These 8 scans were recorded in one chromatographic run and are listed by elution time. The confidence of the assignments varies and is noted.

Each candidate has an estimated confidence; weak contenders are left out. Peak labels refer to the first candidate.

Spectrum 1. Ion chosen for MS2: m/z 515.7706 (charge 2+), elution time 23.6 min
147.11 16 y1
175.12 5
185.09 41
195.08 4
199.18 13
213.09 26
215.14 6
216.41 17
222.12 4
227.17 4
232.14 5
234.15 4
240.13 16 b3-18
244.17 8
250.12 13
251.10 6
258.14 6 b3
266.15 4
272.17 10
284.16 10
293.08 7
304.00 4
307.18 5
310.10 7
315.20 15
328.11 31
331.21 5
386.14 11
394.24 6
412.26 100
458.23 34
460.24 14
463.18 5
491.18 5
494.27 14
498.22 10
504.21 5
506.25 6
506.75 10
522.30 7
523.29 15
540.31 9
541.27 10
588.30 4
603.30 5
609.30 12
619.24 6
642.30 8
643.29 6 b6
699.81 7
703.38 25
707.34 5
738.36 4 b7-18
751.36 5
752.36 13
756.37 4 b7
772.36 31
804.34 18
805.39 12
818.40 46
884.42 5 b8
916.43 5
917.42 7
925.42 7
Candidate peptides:
#1 ISGPQC(cam)LQK, uncertain, 60%

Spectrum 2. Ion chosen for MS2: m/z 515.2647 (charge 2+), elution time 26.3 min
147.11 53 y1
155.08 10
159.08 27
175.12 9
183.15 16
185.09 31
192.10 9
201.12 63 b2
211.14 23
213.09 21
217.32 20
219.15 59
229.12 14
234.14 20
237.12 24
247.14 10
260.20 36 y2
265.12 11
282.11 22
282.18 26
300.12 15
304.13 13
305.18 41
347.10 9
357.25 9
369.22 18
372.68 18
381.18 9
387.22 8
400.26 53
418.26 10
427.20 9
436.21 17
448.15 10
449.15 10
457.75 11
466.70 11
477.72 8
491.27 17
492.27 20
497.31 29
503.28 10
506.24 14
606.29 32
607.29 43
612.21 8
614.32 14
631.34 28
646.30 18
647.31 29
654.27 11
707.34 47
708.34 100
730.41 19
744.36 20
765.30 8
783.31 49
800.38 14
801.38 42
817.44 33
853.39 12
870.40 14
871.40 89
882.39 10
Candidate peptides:
#1 SLGANPDDLK, probable, 90%
Another precursor seems to contribute: GTYTDC(cam)AIK, charge 2, m/z 514.74; its peaks: 159.08 [b2], 491.27 [y4], 606.29 [y5], 707.34 [y6], 870.40 [y7]

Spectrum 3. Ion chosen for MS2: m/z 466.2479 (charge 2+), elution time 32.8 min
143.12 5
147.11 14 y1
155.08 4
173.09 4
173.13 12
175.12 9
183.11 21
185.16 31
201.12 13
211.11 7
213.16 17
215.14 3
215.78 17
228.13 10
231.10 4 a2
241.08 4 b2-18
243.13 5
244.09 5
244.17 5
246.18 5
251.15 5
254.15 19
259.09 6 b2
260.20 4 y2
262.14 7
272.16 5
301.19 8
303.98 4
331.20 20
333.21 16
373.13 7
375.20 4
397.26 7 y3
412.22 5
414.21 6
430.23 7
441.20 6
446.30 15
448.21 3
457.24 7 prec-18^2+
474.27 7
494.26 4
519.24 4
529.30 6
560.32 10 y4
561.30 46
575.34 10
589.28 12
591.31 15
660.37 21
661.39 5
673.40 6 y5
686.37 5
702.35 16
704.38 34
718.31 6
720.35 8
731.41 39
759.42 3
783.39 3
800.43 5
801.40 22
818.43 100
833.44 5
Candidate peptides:
#1 EELYHLK, probable, 90%

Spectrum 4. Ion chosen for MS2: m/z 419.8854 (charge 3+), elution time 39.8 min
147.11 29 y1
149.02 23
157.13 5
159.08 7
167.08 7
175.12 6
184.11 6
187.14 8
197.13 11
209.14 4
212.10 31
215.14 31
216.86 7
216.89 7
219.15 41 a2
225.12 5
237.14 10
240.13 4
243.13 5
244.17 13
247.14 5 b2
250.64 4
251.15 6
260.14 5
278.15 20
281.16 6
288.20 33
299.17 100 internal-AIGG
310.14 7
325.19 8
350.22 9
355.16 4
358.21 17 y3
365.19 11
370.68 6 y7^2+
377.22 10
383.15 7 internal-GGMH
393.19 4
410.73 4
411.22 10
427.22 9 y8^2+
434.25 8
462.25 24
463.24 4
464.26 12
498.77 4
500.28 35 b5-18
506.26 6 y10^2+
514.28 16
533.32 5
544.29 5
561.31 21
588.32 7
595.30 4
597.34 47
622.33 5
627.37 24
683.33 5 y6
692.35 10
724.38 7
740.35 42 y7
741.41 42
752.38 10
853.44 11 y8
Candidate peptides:
#1 FVSAIGGMHPNK, secure, 99%

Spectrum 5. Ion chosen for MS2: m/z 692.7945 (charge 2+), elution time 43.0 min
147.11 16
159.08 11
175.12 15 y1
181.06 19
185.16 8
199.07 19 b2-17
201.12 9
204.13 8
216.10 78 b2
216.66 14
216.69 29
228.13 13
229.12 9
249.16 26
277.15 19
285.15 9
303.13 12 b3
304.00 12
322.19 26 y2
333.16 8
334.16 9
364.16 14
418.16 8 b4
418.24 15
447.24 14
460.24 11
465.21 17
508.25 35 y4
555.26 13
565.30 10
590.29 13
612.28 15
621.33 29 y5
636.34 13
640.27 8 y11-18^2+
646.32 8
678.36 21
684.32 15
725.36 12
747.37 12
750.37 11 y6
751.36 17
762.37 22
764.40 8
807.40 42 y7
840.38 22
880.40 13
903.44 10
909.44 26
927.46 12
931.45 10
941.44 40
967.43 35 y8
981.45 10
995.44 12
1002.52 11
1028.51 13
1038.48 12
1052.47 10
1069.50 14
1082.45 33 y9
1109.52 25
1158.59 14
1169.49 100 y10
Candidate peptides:
#1 SQSDC(cam)GELGEFR, secure, 99%
Another precursor seems to contribute: TGGTQTDLFTC(cam)GK, charge 2, m/z 693.32; its peaks: 147.11 [y1], 159.08 [b2], 204.13 [y2], 364.16 [y3], 465.21 [y4], 612.28 [y5], 725.36 [y6], 941.44 [y8], 1069.50 [y9]

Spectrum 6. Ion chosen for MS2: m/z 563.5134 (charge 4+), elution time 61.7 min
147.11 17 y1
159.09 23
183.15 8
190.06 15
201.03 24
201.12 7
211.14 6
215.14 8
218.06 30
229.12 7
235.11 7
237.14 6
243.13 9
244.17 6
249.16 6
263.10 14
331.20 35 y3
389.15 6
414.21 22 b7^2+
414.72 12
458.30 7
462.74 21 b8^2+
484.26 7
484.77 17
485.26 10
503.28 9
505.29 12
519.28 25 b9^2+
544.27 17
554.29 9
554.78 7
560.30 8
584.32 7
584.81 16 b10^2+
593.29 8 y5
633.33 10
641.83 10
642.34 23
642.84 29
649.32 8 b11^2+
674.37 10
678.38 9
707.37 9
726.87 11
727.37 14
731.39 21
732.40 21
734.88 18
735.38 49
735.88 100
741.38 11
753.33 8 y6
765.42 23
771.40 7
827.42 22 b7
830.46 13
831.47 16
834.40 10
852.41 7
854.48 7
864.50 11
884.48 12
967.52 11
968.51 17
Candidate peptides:
#1 YREAHGLPIMESNC(cam)FDPSK, secure, 99%
Another precursor seems to contribute: GC(cam)WDSIHVVEVQEK, charge 3, m/z 562.60; its peaks: 218.06 [b2], 503.28 [y4], 731.39 [y6], 830.46 [y7], 967.52 [y8]

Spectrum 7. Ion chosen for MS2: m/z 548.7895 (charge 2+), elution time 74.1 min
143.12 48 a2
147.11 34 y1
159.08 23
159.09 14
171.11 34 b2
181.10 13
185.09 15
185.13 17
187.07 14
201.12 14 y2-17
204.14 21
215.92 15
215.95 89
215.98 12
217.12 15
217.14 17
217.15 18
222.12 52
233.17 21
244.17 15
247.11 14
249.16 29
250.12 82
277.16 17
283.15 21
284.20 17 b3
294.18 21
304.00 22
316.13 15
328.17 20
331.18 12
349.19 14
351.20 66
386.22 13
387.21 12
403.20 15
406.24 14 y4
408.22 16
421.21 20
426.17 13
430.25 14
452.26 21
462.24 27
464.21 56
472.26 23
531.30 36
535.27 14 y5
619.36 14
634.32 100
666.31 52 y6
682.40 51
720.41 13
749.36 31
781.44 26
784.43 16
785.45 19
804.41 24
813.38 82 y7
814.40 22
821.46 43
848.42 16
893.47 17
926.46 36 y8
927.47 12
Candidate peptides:
#1 GLIFMETSAK, probable, 90%
#2 GLLFMETSAK, outside chance, 10%
Mass alone cannot separate the I and L versions.

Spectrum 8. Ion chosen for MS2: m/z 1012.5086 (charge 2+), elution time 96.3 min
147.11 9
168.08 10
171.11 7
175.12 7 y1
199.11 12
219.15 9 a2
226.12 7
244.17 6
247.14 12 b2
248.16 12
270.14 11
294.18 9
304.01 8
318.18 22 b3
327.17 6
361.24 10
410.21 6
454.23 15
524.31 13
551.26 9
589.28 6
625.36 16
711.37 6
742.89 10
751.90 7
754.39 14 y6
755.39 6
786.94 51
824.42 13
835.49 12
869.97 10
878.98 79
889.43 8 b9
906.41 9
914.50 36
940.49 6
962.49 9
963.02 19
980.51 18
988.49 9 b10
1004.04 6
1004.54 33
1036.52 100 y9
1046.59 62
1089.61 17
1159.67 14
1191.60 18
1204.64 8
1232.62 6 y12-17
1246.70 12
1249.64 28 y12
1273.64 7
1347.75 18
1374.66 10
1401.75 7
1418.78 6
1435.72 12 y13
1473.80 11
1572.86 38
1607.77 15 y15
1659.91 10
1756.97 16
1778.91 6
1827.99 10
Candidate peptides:
#1 FVAVGDWGGVPNAPFYTAR, secure, 99%

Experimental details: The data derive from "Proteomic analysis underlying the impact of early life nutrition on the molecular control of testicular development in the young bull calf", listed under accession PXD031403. In terms of species, the sample is from Bos taurus. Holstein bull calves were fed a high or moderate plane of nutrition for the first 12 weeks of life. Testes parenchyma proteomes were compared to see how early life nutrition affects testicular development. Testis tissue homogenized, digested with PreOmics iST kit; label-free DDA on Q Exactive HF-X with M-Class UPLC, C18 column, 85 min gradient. Sample details: material: testes parenchyma. Protease: trypsin. Ion dissociation was performed by HCD.